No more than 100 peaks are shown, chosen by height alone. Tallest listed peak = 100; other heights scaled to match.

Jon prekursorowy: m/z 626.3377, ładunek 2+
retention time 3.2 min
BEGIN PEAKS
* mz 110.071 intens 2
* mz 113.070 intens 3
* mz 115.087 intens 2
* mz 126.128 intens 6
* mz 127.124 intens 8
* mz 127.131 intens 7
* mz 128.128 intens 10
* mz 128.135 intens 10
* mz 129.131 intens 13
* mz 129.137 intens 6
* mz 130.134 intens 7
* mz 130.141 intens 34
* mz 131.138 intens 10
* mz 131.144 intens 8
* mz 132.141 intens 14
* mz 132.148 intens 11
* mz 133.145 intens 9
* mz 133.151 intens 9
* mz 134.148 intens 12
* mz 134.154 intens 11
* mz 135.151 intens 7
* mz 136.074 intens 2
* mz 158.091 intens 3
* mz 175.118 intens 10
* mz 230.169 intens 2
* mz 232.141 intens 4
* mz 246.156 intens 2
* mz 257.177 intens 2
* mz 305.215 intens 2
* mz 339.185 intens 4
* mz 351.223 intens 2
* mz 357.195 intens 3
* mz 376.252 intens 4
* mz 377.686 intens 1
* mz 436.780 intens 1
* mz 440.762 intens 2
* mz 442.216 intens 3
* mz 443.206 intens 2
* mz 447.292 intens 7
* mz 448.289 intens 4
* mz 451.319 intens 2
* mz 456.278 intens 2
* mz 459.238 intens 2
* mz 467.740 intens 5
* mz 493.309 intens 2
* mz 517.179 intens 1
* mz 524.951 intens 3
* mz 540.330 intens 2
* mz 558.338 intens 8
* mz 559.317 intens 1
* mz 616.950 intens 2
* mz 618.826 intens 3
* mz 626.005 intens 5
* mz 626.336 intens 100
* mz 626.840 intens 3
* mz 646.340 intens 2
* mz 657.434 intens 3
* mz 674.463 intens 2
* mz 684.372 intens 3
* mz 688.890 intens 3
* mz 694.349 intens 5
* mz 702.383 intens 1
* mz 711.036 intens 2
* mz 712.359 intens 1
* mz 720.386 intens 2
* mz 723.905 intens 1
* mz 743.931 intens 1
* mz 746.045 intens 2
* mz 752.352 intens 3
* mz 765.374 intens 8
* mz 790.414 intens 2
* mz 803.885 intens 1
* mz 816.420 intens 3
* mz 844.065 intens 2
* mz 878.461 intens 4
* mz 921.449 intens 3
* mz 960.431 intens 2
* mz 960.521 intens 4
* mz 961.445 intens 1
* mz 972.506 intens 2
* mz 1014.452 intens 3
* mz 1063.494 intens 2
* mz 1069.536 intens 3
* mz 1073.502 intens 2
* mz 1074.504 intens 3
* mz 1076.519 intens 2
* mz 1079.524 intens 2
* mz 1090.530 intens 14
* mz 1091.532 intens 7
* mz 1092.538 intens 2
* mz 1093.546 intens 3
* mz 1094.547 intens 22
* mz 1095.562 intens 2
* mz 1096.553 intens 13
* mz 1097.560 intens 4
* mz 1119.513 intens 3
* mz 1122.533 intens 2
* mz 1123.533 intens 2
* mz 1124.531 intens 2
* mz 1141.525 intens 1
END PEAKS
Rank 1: [+304.2071]-MEEALQAR (high, 99%)
Calculated monoisotopic mass: 1250.6614 Da | Cleavages seen: 6 of 7 | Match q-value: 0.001 | From protein: Dynamin-like GTPase OPA1, mitochondrial (OPA1, O60313) | Position in protein: 748-755 | Taxon: Homo sapiens | Specificity: one end was not made by the enzyme | Order taken from the database: none
Assigned peaks: reporter 126.128 | reporter 127.124 | reporter 127.131 | reporter 128.128 | reporter 128.135 | reporter 129.131 | reporter 129.137 | reporter 130.134 | reporter 130.141 | reporter 131.138 | reporter 131.144 | reporter 132.141 | reporter 132.148 | reporter 133.145 | reporter 133.151 | reporter 134.148 | reporter 134.154 | reporter 135.151 | y1-NH3 158.091 | y1 175.118 | y2 246.156 | cleaved tag 305.215 | y3-NH3 357.195 | y5 558.338 | parent++ 626.336 | parent++ 13C 626.840 | b3 694.349 | b4 765.374 | y7 816.420 | b5 878.461

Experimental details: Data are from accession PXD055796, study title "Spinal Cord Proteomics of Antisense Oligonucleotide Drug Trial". Biological source: Homo sapiens. Sample conditions: run type: fraction series; material: spinal cord tissue; extract: high-pH reversed-phase peptide fraction; fraction: 55. The enzyme used for digestion was trypsin. Recorded with HCD fragmentation (instrument: Orbitrap Astral).